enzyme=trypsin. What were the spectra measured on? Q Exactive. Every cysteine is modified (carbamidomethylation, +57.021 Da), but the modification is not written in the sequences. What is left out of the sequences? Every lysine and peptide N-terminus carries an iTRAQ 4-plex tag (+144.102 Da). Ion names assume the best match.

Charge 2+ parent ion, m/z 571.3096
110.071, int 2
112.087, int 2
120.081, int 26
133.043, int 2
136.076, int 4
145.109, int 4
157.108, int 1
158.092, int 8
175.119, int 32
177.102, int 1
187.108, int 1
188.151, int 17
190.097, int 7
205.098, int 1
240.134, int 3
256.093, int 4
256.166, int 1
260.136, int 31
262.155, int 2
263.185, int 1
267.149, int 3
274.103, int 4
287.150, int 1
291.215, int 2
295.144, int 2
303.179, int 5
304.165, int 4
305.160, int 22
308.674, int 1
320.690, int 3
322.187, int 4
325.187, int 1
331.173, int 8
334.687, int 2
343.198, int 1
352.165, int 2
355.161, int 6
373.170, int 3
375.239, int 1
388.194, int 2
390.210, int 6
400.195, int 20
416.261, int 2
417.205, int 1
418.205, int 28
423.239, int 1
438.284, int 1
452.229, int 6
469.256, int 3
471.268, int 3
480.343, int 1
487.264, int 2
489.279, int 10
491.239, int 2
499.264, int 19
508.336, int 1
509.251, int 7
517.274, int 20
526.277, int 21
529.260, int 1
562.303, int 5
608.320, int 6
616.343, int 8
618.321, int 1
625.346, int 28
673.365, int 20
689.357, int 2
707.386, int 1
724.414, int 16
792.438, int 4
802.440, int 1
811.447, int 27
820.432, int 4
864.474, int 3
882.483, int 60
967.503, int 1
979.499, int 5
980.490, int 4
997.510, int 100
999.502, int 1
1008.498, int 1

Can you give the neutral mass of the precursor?
1140.605 Da = 2 × (m/z − 1.00728).

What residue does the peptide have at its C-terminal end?
R, arginine.

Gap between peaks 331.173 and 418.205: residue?
For a gap of 87.032, the match is serine (S), with residue mass 87.032.

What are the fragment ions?
112.087: R-NH3 immonium; 120.081: F immonium; 145.109: whole tag; 157.108: y1-H2O; 158.092: y1-NH3; 175.119: y1; 177.102: int(GF-CO); 187.108: int(SV); 205.098: int(GF); 256.166: int(VVG); 260.136: b1; 267.149: int(FF-CO); 295.144: int(FF); 303.179: a2; 304.165: int(VGF); 305.160: y2-NH3; 322.187: y2; 331.173: b2; 343.198: int(SVVG); 352.165: int(GFF); 390.210: a3; 400.195: b3-H2O; 418.205: b3; 452.229: y3-NH3; 469.256: y3; 489.279: a4; 499.264: b4-H2O; 509.251: y4-NH3; 517.274: b4; 526.277: y4; 562.303: parent-H2O++; 608.320: y5-NH3; 616.343: b5; 625.346: y5; 673.365: b6; 707.386: y6-NH3; 724.414: y6; 792.438: a7; 811.447: y7; 820.432: b7; 864.474: y8-H2O; 882.483: y8; 967.503: b8

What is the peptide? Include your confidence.
DASVVGFFR, 0.99

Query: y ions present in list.
y1, y2, y3, y4, y5, y6, y7 and y8.

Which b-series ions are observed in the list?
b1, b2, b3, b4, b5, b6, b7 and b8.

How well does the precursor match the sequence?
The deviation from the calculated m/z of 571.3097 is -0.3 ppm.